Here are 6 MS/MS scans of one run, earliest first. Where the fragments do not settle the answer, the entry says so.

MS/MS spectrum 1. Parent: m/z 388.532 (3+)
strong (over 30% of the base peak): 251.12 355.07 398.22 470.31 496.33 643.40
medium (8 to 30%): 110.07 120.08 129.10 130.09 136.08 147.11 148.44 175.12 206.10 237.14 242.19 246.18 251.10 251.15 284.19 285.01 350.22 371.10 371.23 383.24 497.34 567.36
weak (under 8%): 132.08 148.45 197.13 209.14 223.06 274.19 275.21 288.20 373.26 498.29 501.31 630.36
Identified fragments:
y1 +R: 175.12
y2 +V: 274.19
y3 +V: 373.26
y4 +P: 470.31
y5 +P: 567.36
y5++: 284.19
a2: 251.10
Imm-Y: 136.08
Leading candidate: DYDTTPPVVR with an M+1 precursor (confident)
Bonds covered: 5 of 9
Organism: Bos taurus

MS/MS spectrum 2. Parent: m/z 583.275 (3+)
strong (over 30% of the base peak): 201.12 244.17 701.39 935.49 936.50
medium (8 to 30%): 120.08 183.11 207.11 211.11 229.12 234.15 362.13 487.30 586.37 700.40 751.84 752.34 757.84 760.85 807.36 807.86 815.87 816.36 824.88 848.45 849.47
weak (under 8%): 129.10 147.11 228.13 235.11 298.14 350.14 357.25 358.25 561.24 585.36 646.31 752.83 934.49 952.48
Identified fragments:
y1 +K: 147.11
y2 +S: 234.15
y11++: 646.31
y13++ +ND: 760.85
y14++ +Q: 824.88
b2 +VQ: 228.13
y1-H2O: 129.10
y13-H2O++: 751.84
y13-NH3++: 752.34
y14-H2O++: 815.87
y14-NH3++: 816.36
b2-NH3: 211.11
Leading candidate: VQNDIDIYSLTVDSK with a calcium ion in place of two protons (+37.947 Da); the site is not settled (possible)

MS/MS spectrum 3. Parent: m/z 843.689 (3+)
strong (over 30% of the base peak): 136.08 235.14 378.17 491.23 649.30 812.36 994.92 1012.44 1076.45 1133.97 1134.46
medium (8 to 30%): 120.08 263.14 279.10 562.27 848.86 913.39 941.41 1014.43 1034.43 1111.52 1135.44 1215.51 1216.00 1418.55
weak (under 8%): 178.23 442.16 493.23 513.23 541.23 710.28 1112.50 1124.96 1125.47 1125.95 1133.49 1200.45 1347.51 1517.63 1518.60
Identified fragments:
y4: 491.23
y5 +A: 562.27
y6 +S: 649.30
y7 +Y: 812.36
y8 +E: 941.41
y9 +A: 1012.44
y10 +V: 1111.52
y15++: 848.86
y16++ +E: 913.39
y17++ +Y: 994.92
y18++ +Y: 1076.45
y19++ +D: 1133.97
y20++ +Y: 1215.51
b2 +VY: 263.14
b3 +D: 378.17
b4 +Y: 541.23
b9: 1200.45
b10 +F: 1347.51
b11 +A: 1418.55
b12 +V: 1517.63
y19-H2O++: 1124.96
a2: 235.14
internal-YD: 279.10
internal-YDY: 442.16
Imm-F: 120.08
Imm-Y: 136.08
y19-H2O++ isotope: 1125.47
y19++ isotope: 1134.46
Leading candidate: VYDYYETDEFAVAEYSAPC[Carbamidomethyl]SK and a sodium ion in place of a proton (+21.982 Da), position not fixed by the fragments (probable)
Organism: Bos taurus

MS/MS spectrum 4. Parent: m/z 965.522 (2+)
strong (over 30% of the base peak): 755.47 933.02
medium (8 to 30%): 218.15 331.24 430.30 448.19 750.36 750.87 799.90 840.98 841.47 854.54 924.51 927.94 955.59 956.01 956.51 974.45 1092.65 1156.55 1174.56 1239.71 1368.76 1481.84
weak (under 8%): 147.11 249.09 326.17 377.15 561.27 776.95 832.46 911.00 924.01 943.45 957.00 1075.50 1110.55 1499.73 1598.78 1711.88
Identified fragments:
y1 +K: 147.11
y2 +A: 218.15
y3 +L: 331.24
y4 +V: 430.30
y7 +PVE: 755.47
y8 +V: 854.54
y9 +T: 955.59
y10 +H: 1092.65
y11 +F: 1239.71
y12 +E: 1368.76
y13 +L: 1481.84
y14++ +A: 776.95
y15++ +Q: 840.98
b2 +TM[Oxidation]: 249.09
b3 +Q: 377.15
b4 +A: 448.19
b5 +L: 561.27
b8 +EFH: 974.45
b9 +T: 1075.50
b10 +V: 1174.56
b13 +PVE: 1499.73
b13++: 750.36
b14 +V: 1598.78
b14++: 799.90
b15 +L: 1711.88
y15-NH3++: 832.46
b10-H2O: 1156.55
parent-CH4SO++: 933.02
parent-H2O++: 956.01
parent-NH3++: 956.51
internal-PVE: 326.17
b13++ isotope: 750.87
y15++ isotope: 841.47
Leading candidate: TM[Oxidation]QALEFHTVPVEVLAK with an M+1 precursor (probable)
Bonds covered: 13 of 16
Organism: Mus musculus

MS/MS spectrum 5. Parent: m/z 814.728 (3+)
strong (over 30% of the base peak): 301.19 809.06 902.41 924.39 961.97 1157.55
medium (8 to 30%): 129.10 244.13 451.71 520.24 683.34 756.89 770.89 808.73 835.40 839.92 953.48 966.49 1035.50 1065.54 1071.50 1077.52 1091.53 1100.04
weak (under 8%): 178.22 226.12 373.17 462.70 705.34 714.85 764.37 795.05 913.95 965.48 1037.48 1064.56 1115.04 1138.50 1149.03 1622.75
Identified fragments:
y3 +GPK: 301.19
y8: 924.39
y8++: 462.70
y9 +L: 1037.48
y10 +T: 1138.50
y12++ +VQ: 683.34
y15++ +ALE: 839.92
y17++ +PF: 961.97
y18++ +F: 1035.50
y19++ +E: 1100.04
y20++ +D: 1157.55
b2 +KD: 244.13
b3 +E: 373.17
b4 +F: 520.24
b6 +PF: 764.37
b7 +A: 835.40
b9 +LE: 1077.52
b18++: 1071.50
y1-H2O: 129.10
y19-NH3++: 1091.53
y20-NH3++: 1149.03
b2-H2O: 226.12
b16-H2O++: 913.95
parent-H2O+++: 808.73
parent-NH3+++: 809.06
Leading candidate: KDEFPFALEVQTLPQTC[Carbamidomethyl]DGPK + a sodium ion in place of a proton (+21.982 Da) (site open) (probable)
Organism: Bos taurus

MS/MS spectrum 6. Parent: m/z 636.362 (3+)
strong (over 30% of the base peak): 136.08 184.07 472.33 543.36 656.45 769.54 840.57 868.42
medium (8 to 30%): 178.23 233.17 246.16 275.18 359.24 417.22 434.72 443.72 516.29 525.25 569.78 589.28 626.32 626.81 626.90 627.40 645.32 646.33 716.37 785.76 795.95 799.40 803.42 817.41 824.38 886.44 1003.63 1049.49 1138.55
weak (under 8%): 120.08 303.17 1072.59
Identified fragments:
y2 +AR: 246.16
y3 +L: 359.24
y4 +L: 472.33
y5 +A: 543.36
y6 +L: 656.45
y7 +L: 769.54
y8 +A: 840.57
y9 +Y: 1003.63
b2 +[Delta:H(2)C(2)]-LY: 303.17
b3 +N: 417.22
b4 +V: 516.29
b5 +E: 645.32
b6 +A: 716.37
b7 +T: 817.41
b10 +SYA: 1138.55
b7-H2O: 799.40
b8-H2O: 886.44
b9-H2O: 1049.49
a2: 275.18
Imm-Y: 136.08
Leading candidate: [Delta:H(2)C(2)]-LYNVEATSYALLALLAR (probable)
Bonds covered: 14 of 16
Organism: Bos taurus

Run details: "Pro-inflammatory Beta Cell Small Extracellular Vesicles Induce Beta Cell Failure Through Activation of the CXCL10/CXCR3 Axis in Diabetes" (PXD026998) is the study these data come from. This sample is of Mus musculus origin. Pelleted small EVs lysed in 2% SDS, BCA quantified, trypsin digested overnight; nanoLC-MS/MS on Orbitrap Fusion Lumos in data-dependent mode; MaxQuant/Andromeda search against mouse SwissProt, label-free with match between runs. Sample details: strain: MIN6; material: small extracellular vesicles from beta cells; treatment: pro-inflammatory cytokines. The proteins had been digested by trypsin. The mass spectrometer used was Orbitrap Fusion Lumos, with HCD as the fragmentation method.